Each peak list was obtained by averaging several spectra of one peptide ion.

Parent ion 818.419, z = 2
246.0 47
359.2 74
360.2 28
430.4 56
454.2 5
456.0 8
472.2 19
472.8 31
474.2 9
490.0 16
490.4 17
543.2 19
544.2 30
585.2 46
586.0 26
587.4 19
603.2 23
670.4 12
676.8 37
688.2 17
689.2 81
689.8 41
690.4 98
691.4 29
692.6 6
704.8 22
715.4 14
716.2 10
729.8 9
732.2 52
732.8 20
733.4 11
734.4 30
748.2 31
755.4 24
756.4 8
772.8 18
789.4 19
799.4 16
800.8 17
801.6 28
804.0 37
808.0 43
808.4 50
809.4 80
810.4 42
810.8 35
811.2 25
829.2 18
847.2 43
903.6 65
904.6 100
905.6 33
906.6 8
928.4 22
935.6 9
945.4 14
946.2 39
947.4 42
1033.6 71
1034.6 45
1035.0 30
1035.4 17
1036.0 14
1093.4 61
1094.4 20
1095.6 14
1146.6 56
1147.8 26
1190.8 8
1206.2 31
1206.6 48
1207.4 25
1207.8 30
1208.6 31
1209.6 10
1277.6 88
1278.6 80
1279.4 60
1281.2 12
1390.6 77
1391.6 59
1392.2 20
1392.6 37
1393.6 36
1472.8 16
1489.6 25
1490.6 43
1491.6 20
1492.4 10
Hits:
- E(-18.01)M(+15.99)SGSLEDVFLAIVK (very strong, 99%)
Monoisotopic mass: 1634.8226 Da
Matched intensity: 51%
Stretches of unproven order: E1-S5
Peak labels: [(246.0, "y2"), (359.2, "y3"), (430.4, "y4"), (472.2, "b5-H2O"), (490.0, "b5"), (543.2, "y5"), (585.2, "b6-H2O"), (603.2, "b6"), (690.4, "y6"), (691.4, "y6 M+1"), (732.2, "b7"), (789.4, "y7"), (809.4, "precursor-H2O^2+"), (829.2, "b8-H2O"), (847.2, "b8"), (904.6, "y8"), (905.6, "y8 M+1"), (928.4, "b9-H2O"), (946.2, "b9"), (1033.6, "y9"), (1034.6, "y9 M+1"), (1093.4, "b10"), (1094.4, "b10 M+1"), (1146.6, "y10"), (1206.6, "b11"), (1207.4, "b11 M+1"), (1277.6, "b12"), (1278.6, "b12 M+1"), (1390.6, "b13"), (1391.6, "b13 M+1"), (1489.6, "b14")]

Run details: The sample was sourced from Danio rerio. Tandem mass spectra were obtained by CID. Fragment tolerance: 0.5 m/z.